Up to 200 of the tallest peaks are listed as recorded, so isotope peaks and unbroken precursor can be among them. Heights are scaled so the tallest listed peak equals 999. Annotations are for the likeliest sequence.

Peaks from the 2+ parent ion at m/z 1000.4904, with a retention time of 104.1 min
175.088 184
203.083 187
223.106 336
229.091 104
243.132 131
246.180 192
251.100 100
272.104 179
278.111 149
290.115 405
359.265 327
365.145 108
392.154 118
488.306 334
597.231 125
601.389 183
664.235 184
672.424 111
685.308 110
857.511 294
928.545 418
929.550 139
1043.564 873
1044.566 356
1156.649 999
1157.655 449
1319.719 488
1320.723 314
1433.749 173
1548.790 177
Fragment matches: y2+ +VK 246.180; y3+ +L 359.265; y4+ +E 488.306; y5+ +L 601.389; y6+ +A 672.424; y12+ 1319.719; y13+ +N 1433.749; b2+ +AM 203.083; b3+ +S 290.115; b3-H2O+ 272.104; b6-NH3+ 664.235; a2+ 175.088; internal-SY-CO 223.106; internal-NN 229.091; internal-LE 243.132; internal-SY 251.100; internal-YN 278.111; internal-SYN 365.145; internal-YNN 392.154; y12+ 13C 1320.723
Peptide: AMSYNNFLDANSALELVK
Chance of being right: 99%
Could also be: -
Chemical formula: C88H138N22O29S
Calculated monoisotopic mass: 1998.9721 Da
Matched intensity: 52%
Bonds covered: 9 of 17
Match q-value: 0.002
Protein match: Bifunctional purine biosynthesis protein PurH (purH, A0ABM8RSK6)
Stretches of unproven order: A1-M2, Y4-N5, F7-S12, V17-K18

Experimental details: This sample is of Nitrospira marina Nb-295 origin. Sample conditions: strain: Nb-295; material: cells. Proteins were digested with trypsin. Recorded on Q Exactive.